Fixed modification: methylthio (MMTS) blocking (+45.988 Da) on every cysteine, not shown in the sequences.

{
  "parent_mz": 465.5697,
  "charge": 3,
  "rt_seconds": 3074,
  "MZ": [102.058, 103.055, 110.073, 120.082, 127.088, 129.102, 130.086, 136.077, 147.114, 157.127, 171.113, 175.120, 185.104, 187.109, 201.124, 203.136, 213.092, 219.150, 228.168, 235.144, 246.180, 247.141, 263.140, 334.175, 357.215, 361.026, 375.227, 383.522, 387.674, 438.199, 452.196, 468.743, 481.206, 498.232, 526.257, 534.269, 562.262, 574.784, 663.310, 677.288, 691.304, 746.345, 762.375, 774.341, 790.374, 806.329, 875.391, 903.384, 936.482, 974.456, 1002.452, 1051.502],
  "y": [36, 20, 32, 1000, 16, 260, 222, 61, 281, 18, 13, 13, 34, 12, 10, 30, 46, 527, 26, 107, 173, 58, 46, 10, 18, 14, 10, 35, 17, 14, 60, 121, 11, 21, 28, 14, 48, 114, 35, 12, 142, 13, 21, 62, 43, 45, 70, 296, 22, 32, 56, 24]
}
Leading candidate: FVPDERFEEVK 0.99
Modifications: none
Calculated monoisotopic mass: 1393.6878 Da
Error: -0.4 ppm
Share of listed intensity explained: 69%
Backbone bonds with an ion: 6 of 10
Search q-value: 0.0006
Precursor neutral mass: 1393.687 Da
Residues the ladder does not order: F1-V2, E5-E8
Peaks accounted for:
* 120.082 = immonium F
* 129.102 = y1-H2O
* 130.086 = y1-NH3
* 147.114 = y1
* 219.150 = a2
* 246.180 = y2
* 247.141 = b2
* 357.215 = y3-H2O
* 375.227 = y3
* 383.522 = y9^3
* 468.743 = y7^2
* 498.232 = internal PDER
* 526.257 = y8^2
* 562.262 = internal ERFE
* 574.784 = y9^2
* 774.341 = internal PDERFE
* 936.482 = y7
* 1002.452 = b8-H2O
* 1051.502 = y8

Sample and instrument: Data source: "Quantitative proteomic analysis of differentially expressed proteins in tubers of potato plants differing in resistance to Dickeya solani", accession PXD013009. Sample species: Solanum tuberosum. The study compares tuber proteomes of potato cultivars and diploid Solanum hybrid clones that are highly resistant or susceptible to the soft-rot bacterium Dickeya solani. Tubers were wounded and inoculated with bacteria, mock-inoculated with water, or left intact, and sampled 8 hours later for label-free proteomics. Digestion: trypsin. Recorded on Q Exactive.